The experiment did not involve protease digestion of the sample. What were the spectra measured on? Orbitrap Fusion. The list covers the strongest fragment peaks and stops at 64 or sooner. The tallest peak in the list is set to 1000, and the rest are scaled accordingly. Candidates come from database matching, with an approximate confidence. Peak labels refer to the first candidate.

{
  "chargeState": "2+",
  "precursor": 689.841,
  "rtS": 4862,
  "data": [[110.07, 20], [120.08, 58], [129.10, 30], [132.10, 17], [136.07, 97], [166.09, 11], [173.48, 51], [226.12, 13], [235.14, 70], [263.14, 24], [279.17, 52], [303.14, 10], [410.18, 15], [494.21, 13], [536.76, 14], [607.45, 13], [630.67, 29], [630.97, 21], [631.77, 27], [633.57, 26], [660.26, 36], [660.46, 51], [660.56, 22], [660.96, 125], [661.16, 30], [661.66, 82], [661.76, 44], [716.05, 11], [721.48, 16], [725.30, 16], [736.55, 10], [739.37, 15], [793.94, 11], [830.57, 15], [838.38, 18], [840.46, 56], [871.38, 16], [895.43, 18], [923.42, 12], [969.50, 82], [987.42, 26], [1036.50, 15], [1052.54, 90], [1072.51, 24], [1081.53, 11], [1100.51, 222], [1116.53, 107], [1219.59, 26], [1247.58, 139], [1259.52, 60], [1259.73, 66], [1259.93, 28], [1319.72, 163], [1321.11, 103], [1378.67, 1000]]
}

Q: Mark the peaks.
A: 132.10 (y1+), 279.17 (y2+), 840.46 (y6+), 969.50 (y7+), 1116.53 (y8+), 263.14 (b2+), 410.18 (b3+), 987.42 (b7+), 494.21 (b7++), 1100.51 (b8+), 1247.58 (b9+), 1052.54 (y8-CH4SO+), 923.42 (b7-CH4SO+), 1036.50 (b8-CH4SO+), 235.14 (a2+), 1072.51 (a8+), 1219.59 (a9+), 1378.67 (p+), 120.08 (Imm-F), 136.07 (Imm-Y)

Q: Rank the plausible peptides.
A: YVM[+15.9949]EYRELFL - firm

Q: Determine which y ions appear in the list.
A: y1, y2, y6, y7 and y8.